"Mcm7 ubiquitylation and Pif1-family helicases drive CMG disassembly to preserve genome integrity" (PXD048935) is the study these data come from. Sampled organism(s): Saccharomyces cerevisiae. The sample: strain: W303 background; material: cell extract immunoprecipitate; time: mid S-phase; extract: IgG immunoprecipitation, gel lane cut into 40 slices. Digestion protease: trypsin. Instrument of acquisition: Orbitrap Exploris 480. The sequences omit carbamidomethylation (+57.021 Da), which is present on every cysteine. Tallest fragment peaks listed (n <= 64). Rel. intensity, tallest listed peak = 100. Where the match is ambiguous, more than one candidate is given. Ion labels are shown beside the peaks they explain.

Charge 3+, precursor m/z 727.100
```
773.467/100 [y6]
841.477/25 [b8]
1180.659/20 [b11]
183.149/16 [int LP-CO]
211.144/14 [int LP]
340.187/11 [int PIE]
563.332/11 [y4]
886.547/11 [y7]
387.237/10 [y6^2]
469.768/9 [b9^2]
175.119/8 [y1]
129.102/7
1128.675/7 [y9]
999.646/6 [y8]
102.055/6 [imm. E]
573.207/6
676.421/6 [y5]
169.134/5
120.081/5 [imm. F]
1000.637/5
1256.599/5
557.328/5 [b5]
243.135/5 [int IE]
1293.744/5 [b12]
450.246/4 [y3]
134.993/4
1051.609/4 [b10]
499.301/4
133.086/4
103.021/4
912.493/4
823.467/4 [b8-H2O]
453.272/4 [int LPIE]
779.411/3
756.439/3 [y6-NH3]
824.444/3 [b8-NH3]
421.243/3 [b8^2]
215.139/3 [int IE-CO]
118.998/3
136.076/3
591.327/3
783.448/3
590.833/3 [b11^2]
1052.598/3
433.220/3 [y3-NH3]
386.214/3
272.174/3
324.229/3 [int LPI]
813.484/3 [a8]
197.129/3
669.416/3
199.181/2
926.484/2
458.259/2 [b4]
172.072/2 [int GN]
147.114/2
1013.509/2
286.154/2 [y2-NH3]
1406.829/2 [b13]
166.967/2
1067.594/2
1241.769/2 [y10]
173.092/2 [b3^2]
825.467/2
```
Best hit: KTDLVGNLPIEILPIIFQR (firm, 99%)
Modifications: none
From protein: Protein DIA2 (DIA2, Q08496)
Protein's organism: Saccharomyces cerevisiae
Neutral mass: 2178.278 Da
Order taken from the database: K1-D3, G6-L8, F17-Q18